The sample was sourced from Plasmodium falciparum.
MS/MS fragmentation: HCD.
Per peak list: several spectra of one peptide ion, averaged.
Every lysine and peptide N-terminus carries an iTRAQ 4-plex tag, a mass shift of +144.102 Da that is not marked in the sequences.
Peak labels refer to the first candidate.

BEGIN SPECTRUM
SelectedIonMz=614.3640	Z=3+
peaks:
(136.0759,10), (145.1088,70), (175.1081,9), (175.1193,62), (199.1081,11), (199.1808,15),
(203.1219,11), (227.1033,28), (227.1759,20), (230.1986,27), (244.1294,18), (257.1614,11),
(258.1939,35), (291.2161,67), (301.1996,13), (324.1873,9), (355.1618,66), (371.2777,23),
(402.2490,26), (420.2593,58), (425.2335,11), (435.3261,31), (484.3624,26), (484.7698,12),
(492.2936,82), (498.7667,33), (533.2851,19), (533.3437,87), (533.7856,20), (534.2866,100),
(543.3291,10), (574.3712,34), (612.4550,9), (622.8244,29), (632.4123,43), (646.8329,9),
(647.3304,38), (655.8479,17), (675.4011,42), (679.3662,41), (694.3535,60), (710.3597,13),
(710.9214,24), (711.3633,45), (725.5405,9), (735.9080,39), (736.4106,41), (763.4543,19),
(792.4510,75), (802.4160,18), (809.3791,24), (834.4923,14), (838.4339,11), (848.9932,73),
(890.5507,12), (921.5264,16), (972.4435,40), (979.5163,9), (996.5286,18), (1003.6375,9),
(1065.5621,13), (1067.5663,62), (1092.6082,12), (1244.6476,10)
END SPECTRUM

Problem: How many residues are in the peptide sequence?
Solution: Residue count: 13.

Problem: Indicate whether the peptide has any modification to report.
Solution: No, nothing to report.

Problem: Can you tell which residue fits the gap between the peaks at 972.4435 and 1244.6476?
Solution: The residue mass of lysine (K) with an iTRAQ 4-plex tag is 272.1970, which matches the gap of 272.2041.

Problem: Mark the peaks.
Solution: Imm-Y (136.0759) | tag ion (145.1088) | y1+ (175.1193) | a1+ (230.1986) | y2-NH3+ (257.1614) | b1+ (258.1939) | b2+ (371.2777) | b5++ (435.3261) | b3+ (484.3624) | y4+ (492.2936) | b7++ (574.3712) | LLLK internal (612.4550) | y9++ (622.8244) | b9++ (675.4011) | y10++ (679.3662) | y6+ (694.3535) | b10++ (710.9214) | y11++ (735.9080) | y11++ iso1 (736.4106) | y12++ (792.4510) | y7+ (809.3791) | y8+ (972.4435) | y9+ (1244.6476)

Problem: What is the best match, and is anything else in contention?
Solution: ILLLKYDSDAFVR
Conf.: near certain